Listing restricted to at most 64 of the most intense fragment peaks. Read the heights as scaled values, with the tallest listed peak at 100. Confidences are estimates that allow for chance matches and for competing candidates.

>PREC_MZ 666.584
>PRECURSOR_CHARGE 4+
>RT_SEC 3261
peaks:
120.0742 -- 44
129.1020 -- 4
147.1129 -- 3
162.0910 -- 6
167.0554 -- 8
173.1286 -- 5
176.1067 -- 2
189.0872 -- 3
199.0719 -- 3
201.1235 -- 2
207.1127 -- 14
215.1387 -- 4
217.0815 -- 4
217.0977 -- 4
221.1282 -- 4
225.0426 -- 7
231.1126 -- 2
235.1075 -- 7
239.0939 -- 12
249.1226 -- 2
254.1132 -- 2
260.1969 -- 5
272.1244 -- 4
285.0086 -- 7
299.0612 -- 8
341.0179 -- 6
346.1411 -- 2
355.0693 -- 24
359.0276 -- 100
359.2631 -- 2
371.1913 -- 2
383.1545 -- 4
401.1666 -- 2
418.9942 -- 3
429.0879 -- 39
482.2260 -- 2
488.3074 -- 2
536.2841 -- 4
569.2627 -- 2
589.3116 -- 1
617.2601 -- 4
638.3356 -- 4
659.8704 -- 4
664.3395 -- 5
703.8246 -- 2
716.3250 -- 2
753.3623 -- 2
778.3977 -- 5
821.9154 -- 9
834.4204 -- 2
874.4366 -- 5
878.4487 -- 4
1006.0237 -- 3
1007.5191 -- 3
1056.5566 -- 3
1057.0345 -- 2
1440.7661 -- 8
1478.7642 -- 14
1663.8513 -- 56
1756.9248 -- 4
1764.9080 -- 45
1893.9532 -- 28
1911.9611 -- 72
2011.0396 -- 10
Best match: FSESTTVFTGQC[Carbamidomethyl]FIDRNGKEVLK
Assignment confidence: very high, 99%
Elemental formula: C117H183N31O38S
Intensity explained: 47%
Bond coverage: 13 of 22
Species: Gallus gallus
Stretches of unproven order: F1-S2, E3-T5, F13-K19
Fragment matches:
1911.9611 → y16
1663.8513 → y14
1764.9080 → y15
1893.9532 → y16-18
1478.7642 → y12
207.1127 → a2
2011.0396 → y17
235.1075 → b2
260.1969 → y2
173.1286 → internal-TV-28
874.4366 → y15-17^2
659.8704 → y11^2
217.0977 → b2-18
129.1020 → y1-18
217.0815 → internal-SE
536.2841 → y13^3
221.1282 → internal-FT-28
147.1129 → y1
189.0872 → internal-ST
1006.0237 → y17^2
199.0719 → internal-SE-18
1056.5566 → y18^2
359.2631 → y3
346.1411 → b3-18
249.1226 → internal-FT
201.1235 → internal-TV
488.3074 → y4
231.1126 → internal-FT-18

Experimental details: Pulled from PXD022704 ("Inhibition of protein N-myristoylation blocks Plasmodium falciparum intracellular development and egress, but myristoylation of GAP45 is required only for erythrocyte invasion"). In terms of species, the sample is from Plasmodium falciparum 3D7. The sample: strain: 3D7; material: schizont-stage parasites (saponin-lysed infected erythrocytes); treatment: vehicle (DMSO); time: 11 hours labelling, 34 to 45 hours post-invasion; medium: RPMI 1640 with Albumax II; extract: YnMyr-labelled proteins, neutravidin enriched. Proteins were digested with trypsin. MS used: Q Exactive.